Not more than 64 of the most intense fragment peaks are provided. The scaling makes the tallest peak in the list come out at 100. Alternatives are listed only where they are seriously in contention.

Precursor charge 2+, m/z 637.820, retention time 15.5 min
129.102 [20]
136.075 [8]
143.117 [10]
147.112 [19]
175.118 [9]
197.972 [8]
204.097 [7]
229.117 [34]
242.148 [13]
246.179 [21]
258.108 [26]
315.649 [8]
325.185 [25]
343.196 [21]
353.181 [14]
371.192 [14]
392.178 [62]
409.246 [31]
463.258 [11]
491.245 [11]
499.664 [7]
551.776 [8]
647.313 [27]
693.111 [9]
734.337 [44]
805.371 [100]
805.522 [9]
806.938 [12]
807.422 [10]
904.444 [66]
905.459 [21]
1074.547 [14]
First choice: EAGLVASGSEAQR
Reliability: high
Lower-ranked matches: none found
Chemical formula: C51H87N17O21
Calculated mass: 1273.6262 Da
Bond coverage: 7 of 12
Neutral mass: 1273.625 Da
Stretches of unproven order: E1-A2, G8-Q12
Peaks accounted for:
129.102 [20] [?]
136.075 [8] [?]
143.117 [10] [?]
147.112 [19] [?]
175.118 [9] [y(1)]
197.972 [8] [?]
204.097 [7] [?]
229.117 [34] [?]
242.148 [13] [internal-AGL]
246.179 [21] [?]
258.108 [26] [b(3)]
315.649 [8] [y(6)-NH3++]
325.185 [25] [?]
343.196 [21] [a(4)]
353.181 [14] [b(4)-H2O]
371.192 [14] [b(4)]
392.178 [62] [?]
409.246 [31] [?]
463.258 [11] [?]
491.245 [11] [?]
499.664 [7] [?]
551.776 [8] [?]
647.313 [27] [y(6)]
693.111 [9] [?]
734.337 [44] [y(7)]
805.371 [100] [y(8)]
805.522 [9] [?]
806.938 [12] [?]
807.422 [10] [?]
904.444 [66] [y(9)]
905.459 [21] [?]
1074.547 [14] [y(11)]

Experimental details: Proteins were digested with trypsin. Data were collected with HCD fragmentation on Orbitrap Exploris 480.